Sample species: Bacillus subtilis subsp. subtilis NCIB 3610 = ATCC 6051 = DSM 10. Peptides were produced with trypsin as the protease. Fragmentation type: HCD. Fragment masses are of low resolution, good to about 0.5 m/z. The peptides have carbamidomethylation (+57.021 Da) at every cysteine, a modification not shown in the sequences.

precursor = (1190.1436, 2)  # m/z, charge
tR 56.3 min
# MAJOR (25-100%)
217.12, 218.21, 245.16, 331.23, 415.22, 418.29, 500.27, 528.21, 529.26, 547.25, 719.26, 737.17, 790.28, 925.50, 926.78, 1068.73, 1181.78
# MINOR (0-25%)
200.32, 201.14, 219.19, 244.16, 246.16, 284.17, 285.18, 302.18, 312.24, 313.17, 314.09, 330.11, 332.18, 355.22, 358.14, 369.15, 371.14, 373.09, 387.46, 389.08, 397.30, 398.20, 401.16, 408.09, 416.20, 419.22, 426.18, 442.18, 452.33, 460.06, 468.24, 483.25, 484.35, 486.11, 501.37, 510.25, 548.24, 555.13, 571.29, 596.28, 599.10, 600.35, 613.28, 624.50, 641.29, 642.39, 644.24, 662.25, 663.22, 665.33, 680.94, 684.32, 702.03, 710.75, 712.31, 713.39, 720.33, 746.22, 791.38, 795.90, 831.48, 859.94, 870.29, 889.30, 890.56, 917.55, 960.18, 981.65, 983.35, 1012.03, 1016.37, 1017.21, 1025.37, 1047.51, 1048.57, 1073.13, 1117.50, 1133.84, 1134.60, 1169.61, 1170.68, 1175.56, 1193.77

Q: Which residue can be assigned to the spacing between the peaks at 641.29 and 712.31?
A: The two peaks differ by 71.02; this matches alanine (A), residue mass 71.04.

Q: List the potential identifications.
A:
1) LMLGILAGRPFYSAVAGDESIAK 99%

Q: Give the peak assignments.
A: y2 (218.21) | y3 (331.23) | y4 (418.29) | y5 (547.25) | y6 (662.25) | y7 (719.26) | y8 (790.28) | y9 (889.30) | y11 (1047.51) | y18++ (926.78) | y22++ (1133.84) | b2 (245.16) | b3 (358.14) | b4 (415.22) | b5 (528.21) | b6 (641.29) | b7 (712.31) | b9 (925.50) | b11 (1169.61) | y2-NH3 (201.14) | y3-H2O (313.17) | y4-NH3 (401.16) | y6-H2O (644.24) | b4-H2O (397.30) | b5-H2O (510.25) | a2 (217.12) | a3 (330.11) | a5 (500.27) | a6 (613.28) | a7 (684.32) | b4 iso1 (416.20) | y4 iso1 (419.22) | y5 iso1 (548.24) | b7 iso1 (713.39) | y7 iso1 (720.33) | y8 iso1 (791.38) | b11 iso1 (1170.68)

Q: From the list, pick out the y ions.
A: y2, y3, y4, y5, y6, y7, y8, y9, y11, y18 and y22.

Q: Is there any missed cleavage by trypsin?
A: No, none.

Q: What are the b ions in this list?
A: b2, b3, b4, b5, b6, b7, b9 and b11.

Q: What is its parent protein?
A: 3-phosphoshikimate 1-carboxyvinyltransferase (aroA, P20691), residues 96 to 118.